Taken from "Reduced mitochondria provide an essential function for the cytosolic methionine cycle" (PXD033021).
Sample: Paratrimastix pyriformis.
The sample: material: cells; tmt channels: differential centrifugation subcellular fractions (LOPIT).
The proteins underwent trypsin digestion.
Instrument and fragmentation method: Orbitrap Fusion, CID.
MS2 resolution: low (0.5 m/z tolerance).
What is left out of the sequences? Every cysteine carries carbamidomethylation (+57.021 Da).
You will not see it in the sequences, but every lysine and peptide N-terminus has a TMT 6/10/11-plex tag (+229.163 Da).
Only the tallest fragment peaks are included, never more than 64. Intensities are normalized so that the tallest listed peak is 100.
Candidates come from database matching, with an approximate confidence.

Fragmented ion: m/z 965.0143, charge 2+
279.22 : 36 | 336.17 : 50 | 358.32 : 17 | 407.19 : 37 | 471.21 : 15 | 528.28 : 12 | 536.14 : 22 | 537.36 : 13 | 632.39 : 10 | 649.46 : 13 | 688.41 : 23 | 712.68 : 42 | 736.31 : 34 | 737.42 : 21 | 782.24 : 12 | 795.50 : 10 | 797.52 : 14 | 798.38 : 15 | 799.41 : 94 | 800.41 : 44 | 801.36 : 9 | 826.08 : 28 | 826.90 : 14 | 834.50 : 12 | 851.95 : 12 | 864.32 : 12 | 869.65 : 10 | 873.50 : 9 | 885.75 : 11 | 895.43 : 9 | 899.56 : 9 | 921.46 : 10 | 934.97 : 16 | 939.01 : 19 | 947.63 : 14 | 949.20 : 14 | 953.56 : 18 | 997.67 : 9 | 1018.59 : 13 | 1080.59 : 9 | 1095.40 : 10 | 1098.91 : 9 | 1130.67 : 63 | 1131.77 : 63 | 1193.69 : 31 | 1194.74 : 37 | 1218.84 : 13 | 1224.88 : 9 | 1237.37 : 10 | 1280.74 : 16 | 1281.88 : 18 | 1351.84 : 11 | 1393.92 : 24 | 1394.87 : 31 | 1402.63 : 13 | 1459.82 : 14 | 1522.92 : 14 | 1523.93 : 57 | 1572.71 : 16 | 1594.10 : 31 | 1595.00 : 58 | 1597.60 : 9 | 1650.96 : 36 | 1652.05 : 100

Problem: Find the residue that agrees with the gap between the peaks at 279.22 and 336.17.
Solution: The gap amounts to 56.95; the matching residue is glycine (G) at residue mass 57.02.

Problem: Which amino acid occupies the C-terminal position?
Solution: Tyrosine [Y].

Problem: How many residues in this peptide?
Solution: Residue count: 17.

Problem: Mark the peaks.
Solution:
279.22  y2
336.17  y3
407.19  y4
536.14  y5
649.46  y6
736.31  y7
1130.67  y11
358.32  b1
471.21  b2
528.28  b3
712.68  b5
799.41  b6
1080.59  b9
1193.69  b10
1280.74  b11
1393.92  b12
1522.92  b13
1594.10  b14
1650.96  b15
737.42  y7 M+1
800.41  b6 M+1

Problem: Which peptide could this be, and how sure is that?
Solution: QLGPSSPPSLSIEAGPY
Assignment confidence: 0.99

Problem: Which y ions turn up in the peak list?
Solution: y2, y3, y4, y5, y6, y7 and y11.

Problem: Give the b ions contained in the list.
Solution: b1, b2, b3, b5, b6, b9, b10, b11, b12, b13, b14 and b15.